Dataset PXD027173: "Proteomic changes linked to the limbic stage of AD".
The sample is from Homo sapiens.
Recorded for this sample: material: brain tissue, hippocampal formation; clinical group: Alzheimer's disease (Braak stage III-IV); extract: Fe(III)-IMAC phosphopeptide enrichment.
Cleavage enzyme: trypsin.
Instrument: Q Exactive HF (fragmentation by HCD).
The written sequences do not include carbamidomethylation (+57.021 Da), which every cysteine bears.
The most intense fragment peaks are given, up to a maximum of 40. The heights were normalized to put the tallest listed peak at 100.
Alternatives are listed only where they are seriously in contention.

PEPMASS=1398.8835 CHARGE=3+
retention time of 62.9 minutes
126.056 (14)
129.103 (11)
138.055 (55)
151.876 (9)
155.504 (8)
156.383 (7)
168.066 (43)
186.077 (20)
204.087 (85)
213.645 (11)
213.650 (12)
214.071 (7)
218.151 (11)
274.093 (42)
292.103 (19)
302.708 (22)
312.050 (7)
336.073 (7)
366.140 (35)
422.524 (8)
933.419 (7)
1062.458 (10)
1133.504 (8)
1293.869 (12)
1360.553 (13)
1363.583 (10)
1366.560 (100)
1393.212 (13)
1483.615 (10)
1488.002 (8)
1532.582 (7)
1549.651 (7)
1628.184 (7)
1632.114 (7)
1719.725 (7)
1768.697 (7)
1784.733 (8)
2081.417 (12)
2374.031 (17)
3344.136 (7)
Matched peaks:
- 129.103: y1-H2O
- 218.151: y2
- 933.419: y9
- 1062.458: y10
- 1133.504: y11
- 1363.583: y13
- 1393.212: precursor-NH3^3
- 1549.651: y15
Candidates:
1) S(+79.97)DQAEEGGSEKEGSSEKEEGEQEEGETEAEAEGEEAEAK (45%)
2) SDQAEEGGSEKEGSS(+79.97)EKEEGEQEEGETEAEAEGEEAEAK (5%)
3) SDQAEEGGSEKEGS(+79.97)SEKEEGEQEEGETEAEAEGEEAEAK (5%)
4) SDQAEEGGS(+79.97)EKEGSSEKEEGEQEEGETEAEAEGEEAEAK (5%)